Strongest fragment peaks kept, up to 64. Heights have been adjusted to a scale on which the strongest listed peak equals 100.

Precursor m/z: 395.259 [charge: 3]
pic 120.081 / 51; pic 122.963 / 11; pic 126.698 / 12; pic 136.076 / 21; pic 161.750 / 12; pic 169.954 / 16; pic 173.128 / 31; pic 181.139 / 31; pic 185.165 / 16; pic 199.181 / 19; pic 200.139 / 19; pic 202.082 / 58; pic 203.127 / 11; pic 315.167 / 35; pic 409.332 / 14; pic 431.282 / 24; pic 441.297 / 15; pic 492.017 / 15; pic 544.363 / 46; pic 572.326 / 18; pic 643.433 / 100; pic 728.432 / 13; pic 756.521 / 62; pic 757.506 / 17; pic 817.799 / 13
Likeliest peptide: ISNLIVLHLR[Label:13C(6)]
Confidence: 99%
Molecular formula: C48[13C]6H96N16O13
Calculated mass: 1182.7544 Da
Matched intensity: 57%
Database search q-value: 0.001
Taxon: Homo sapiens
Stretches of unproven order: I1-N3, H8-L9
Assignments: 181.14 (y1), 431.28 (y3), 544.36 (y4), 643.43 (y5), 756.52 (y6), 315.17 (b3), 173.13 (a2), 202.08 (internal-SN)

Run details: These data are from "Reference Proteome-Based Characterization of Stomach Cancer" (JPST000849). This one is from Homo sapiens. Experimental condition: strain: SNU-1; material: cells; health: stomach cancer; fraction: fraction 7. The digesting enzyme was trypsin. MS instrument: Q Exactive | fragmentation: HCD.